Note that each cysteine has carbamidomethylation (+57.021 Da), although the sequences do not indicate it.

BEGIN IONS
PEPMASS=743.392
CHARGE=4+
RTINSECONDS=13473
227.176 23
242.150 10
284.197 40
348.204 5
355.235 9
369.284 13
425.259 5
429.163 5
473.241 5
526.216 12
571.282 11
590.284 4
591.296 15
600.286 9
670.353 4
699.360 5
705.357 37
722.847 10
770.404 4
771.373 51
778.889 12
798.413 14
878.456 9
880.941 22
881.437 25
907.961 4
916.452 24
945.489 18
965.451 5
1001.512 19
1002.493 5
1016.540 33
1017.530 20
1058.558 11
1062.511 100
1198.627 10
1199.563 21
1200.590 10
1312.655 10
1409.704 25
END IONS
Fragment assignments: y5+ at 590.28, y8+ +MMI at 965.45, y9+ +P at 1062.51, y10+ +H at 1199.56, y10++ at 600.29, y11+ +L at 1312.66, y12+ +P at 1409.70, y12++ at 705.36, y13++ +F at 778.89, y15++ +GF at 880.94, y16++ +A at 916.45, y18++ +GL at 1001.51, internal-LL at 227.18, internal-GLA at 242.15, internal-LLG at 284.20, internal-PLH at 348.20, internal-LGLA at 355.24, y15++ iso1 at 881.44
Ranking:
- [Acetyl]-SKPMEKLLGLAGFFPLHPMMITNAER, probability 0.90
Calculated monoisotopic mass: 2969.5329 Da | Share of listed intensity explained: 60% | Protein match: Small ribosomal subunit protein bS16m (MRPS16, Q9Y3D3) | Residues: 84-109 | Residues whose order the peaks leave open: S1-L8, G9-L10, G12-F13, M19-I21, T22-R26

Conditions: Material from Homo sapiens was analysed. Sample conditions: material: colon mucosa biopsy; clinical group: rheumatoid arthritis, gastrointestinal healthy; method: label-free LC-MS/MS, Q Exactive Plus, positive DDA. The technique used to fragment the peptides was HCD.